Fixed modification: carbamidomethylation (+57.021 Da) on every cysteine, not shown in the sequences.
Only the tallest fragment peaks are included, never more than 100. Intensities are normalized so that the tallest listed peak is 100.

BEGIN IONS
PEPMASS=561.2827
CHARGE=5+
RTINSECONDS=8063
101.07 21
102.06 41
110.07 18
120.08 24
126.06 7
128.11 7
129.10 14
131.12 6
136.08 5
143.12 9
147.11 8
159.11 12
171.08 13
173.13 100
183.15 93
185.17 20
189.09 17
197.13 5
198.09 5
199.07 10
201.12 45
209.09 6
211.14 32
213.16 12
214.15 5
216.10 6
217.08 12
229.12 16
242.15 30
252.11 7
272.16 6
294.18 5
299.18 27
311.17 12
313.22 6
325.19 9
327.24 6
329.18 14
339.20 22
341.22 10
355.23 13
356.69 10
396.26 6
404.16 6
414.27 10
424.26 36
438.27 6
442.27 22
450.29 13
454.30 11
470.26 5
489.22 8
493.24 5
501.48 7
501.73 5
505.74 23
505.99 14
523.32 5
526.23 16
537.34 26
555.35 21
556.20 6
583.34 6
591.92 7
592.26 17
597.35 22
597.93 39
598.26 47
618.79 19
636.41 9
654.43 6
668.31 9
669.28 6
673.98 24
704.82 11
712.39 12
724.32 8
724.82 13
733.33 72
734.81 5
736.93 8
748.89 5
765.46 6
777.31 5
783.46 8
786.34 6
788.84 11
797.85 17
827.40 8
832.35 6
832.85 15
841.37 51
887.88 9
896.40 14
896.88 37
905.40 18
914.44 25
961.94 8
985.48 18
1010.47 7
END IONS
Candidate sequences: {"TVAGIIVEPIQSEGGDNHASDDFFRK": "almost certain, 99%"}
Precursor error: +5.4 ppm
Explained intensity: 75%
Bonds covered: 20 of 25
Observed mass: 2801.377 Da
Peak annotations:
y1: 147.11
y3: 450.29
y4: 597.35
y4 2+: 299.18
y5 2+: 356.69
y6: 827.40
y7: 914.44
y8: 985.48
y8 2+: 493.24
y10 2+: 618.79
y12 2+: 704.82
y13 2+: 733.33
y13 3+: 489.22
y14 2+: 797.85
y15 2+: 841.37
y16 2+: 905.40
y17 2+: 961.94
y18 2+: 1010.47
y18 3+: 673.98
b2: 201.12
b3: 272.16
b4: 329.18
b5: 442.27
b6: 555.35
b8: 783.46
y1-H2O: 129.10
y13-H2O 2+: 724.32
y13-NH3 2+: 724.82
y14-H2O 2+: 788.84
y15-NH3 2+: 832.85
y16-H2O 2+: 896.40
y16-NH3 2+: 896.88
b4-H2O: 311.17
b5-H2O: 424.26
b6-H2O: 537.34
b7-H2O: 636.41
b8-H2O: 765.46
a2: 173.13
a5: 414.27
internal-PI-CO: 183.15
internal-IV-CO: 185.17
internal-SE-CO: 189.09
internal-QS-H2O: 198.09
internal-SE-H2O: 199.07
internal-PI: 211.14
internal-IV: 213.16
internal-IQ-CO: 214.15
internal-QS: 216.10
internal-SE: 217.08
internal-VE: 229.12
internal-IQ: 242.15
internal-NH: 252.11
internal-PIQ: 339.20
internal-VAGI: 341.22
internal-AGII: 355.23
imm Q: 101.07
imm E: 102.06
imm H: 110.07
imm F: 120.08

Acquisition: Origin (species): Homo sapiens. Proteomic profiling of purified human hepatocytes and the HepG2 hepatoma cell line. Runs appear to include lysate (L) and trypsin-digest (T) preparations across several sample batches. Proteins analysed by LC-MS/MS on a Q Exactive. Conditions of this sample: method: Q Exactive, LC-MS/MS. Digestion: trypsin. The fragments were produced by HCD.